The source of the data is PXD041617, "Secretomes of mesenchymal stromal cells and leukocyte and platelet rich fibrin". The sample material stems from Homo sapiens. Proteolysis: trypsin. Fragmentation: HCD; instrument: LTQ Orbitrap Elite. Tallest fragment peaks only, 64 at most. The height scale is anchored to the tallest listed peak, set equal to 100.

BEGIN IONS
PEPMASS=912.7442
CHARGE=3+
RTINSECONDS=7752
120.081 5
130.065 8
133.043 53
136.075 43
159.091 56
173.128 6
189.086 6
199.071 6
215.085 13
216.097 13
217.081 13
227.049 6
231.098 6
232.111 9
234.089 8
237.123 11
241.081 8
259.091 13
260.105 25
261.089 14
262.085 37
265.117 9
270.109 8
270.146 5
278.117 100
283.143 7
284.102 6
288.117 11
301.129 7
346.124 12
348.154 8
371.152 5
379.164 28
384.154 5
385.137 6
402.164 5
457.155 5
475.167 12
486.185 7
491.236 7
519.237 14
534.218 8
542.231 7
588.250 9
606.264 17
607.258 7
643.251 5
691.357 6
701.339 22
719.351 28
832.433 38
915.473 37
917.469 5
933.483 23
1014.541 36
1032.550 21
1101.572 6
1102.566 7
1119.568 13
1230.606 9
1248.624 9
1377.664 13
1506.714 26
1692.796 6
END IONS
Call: YFAHSILTVSEEEWNTGETYTC[Carbamidomethyl]V, probability 99%
Mods: carbamidomethylation on C22; Elemental formula: C122H174N28O42S; Calculated monoisotopic mass: 2735.2061 Da; Share of listed intensity explained: 87%; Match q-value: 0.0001; Cleavage: one end was not made by the enzyme
Peaks accounted for: 120.081 -> imm. F, 133.043 -> imm. C(cam), 136.075 -> imm. Y, 159.091 -> imm. W, 189.086 -> int(SE-CO), 199.071 -> int(SE-H2O), 216.097 -> int(NT), 217.081 -> int(SE), 231.098 -> int(ET), 234.089 -> int(TC[Carbamidomethyl]-CO), 237.123 -> int(TY-CO), 241.081 -> int(EE-H2O), 259.091 -> int(EE), 260.105 -> y2-H2O, 262.085 -> int(TC[Carbamidomethyl]), 265.117 -> int(TY), 270.109 -> int(TGE-H2O), 278.117 -> y2, 283.143 -> a2, 288.117 -> int(TGE), 301.129 -> int(WN), 346.124 -> int(SEE), 379.164 -> y3, 402.164 -> int(NTGE), 475.167 -> int(SEEE), 491.236 -> a4, 519.237 -> b4, 542.231 -> y4, 588.250 -> b5-H2O, 606.264 -> b5, 691.357 -> a6, 701.339 -> b6-H2O, 719.351 -> b6, 832.433 -> b7, 915.473 -> b8-H2O, 933.483 -> b8, 1014.541 -> b9-H2O, 1032.550 -> b9, 1101.572 -> b10-H2O, 1102.566 -> b10-H2O iso1, 1119.568 -> b10, 1230.606 -> b11-H2O, 1248.624 -> b11, 1377.664 -> b12, 1506.714 -> b13, 1692.796 -> b14